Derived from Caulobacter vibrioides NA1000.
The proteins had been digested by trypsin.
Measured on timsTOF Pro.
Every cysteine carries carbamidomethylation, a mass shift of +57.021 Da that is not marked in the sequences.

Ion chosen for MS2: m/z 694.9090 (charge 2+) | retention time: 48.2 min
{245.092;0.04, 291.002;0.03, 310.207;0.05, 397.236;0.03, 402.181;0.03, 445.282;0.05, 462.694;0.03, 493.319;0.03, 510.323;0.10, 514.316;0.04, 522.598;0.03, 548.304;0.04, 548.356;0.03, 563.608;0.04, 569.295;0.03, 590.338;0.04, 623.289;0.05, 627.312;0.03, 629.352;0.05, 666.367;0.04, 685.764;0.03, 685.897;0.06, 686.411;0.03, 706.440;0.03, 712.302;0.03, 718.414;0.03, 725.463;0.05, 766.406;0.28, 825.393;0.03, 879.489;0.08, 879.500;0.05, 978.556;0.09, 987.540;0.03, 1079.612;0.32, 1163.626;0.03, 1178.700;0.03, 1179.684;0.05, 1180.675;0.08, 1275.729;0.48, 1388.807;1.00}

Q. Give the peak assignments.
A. 445.282 -> y5+, 766.406 -> y8+ +TGY, 879.489 -> y9+ +L, 978.556 -> y10+ +V, 1079.612 -> y11+ +T, 1178.700 -> y12+ +V, 1275.729 -> y13+ +P, 310.207 -> b3+ +IPV, 510.323 -> b5+ +TV, 629.352 -> y13-H2O++, 706.440 -> b7-H2O+, 685.897 -> p-H2O++, 686.411 -> p-NH3++, 1388.807 -> p+

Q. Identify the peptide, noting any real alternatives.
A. {"IPVTVLTGYLGAGK": "99%"}

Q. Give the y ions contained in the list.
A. y5, y8, y9, y10, y11, y12 and y13.

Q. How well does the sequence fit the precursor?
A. That is an error of -2.9 ppm, since the calculated m/z is 694.9110.

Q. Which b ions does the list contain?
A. b3 and b5.

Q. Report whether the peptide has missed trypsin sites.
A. None were missed.